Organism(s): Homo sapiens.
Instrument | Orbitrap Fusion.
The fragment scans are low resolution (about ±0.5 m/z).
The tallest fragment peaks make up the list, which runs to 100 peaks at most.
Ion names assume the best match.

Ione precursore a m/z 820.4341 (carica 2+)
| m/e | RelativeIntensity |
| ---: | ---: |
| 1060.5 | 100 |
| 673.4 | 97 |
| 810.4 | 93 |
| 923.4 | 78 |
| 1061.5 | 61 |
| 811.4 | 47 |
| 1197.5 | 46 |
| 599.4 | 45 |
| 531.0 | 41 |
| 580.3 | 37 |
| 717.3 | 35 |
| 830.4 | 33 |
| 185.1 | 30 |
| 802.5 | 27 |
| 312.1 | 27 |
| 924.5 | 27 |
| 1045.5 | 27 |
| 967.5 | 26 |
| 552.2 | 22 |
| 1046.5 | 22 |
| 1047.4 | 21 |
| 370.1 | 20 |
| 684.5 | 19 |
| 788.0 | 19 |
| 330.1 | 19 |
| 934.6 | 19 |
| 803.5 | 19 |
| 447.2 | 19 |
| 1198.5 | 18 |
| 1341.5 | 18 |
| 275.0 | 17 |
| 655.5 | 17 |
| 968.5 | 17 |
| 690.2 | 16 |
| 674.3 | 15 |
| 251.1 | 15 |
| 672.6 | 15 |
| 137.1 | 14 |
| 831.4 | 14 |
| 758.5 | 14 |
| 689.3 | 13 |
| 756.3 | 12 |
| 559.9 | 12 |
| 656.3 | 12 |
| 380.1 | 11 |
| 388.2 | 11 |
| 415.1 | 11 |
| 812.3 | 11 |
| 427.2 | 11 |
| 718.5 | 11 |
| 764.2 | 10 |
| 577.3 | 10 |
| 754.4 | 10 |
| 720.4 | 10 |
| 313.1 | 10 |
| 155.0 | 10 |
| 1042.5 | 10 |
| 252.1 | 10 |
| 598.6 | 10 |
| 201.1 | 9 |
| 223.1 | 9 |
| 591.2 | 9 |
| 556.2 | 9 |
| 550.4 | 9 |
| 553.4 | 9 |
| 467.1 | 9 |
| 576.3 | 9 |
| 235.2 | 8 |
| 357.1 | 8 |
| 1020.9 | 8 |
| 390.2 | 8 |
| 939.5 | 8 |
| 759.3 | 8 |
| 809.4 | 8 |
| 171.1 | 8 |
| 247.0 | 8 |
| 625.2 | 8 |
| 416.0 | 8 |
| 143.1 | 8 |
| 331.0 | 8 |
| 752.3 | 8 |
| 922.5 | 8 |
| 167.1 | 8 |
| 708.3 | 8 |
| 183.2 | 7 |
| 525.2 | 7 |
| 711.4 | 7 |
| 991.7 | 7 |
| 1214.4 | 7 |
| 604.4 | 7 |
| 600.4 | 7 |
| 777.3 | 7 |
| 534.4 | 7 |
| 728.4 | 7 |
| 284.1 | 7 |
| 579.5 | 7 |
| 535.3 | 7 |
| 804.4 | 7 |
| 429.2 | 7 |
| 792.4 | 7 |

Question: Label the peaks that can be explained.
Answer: 167.1 (y1-H2O) | 183.2 (b2-H2O) | 185.1 (y1) | 201.1 (b2) | 284.1 (y2) | 312.1 (b3-H2O) | 330.1 (b3) | 415.1 (a4) | 429.2 (y3-H2O) | 447.2 (y3) | 531.0 (y8++) | 552.2 (a5) | 576.3 (y4) | 580.3 (b5) | 599.4 (y9++) | 673.4 (y5) | 674.3 (y5 M+1) | 689.3 (a6) | 711.4 (y11-H2O++) | 717.3 (b6) | 718.5 (b6 M+1) | 720.4 (y11++) | 728.4 (b12++) | 792.4 (y6-H2O) | 802.5 (a7) | 810.4 (y6) | 830.4 (b7) | 831.4 (b7 M+1) | 923.4 (y7) | 924.5 (y7 M+1) | 939.5 (a8) | 967.5 (b8) | 968.5 (b8 M+1) | 1042.5 (y8-H2O) | 1060.5 (y8) | 1061.5 (y8 M+1) | 1197.5 (y9) | 1198.5 (y9 M+1)

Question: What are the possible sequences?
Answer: LSEIHHLHPEYVR(+10.01), probability 99%

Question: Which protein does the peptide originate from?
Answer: Zinc finger CCCH-type antiviral protein 1 (ZC3HAV1, Q7Z2W4), residues 730 to 742.

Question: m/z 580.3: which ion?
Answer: You are looking at b5 at m/z 580.3, which corresponds to the first 5 residues (LSEIH), charge 1+.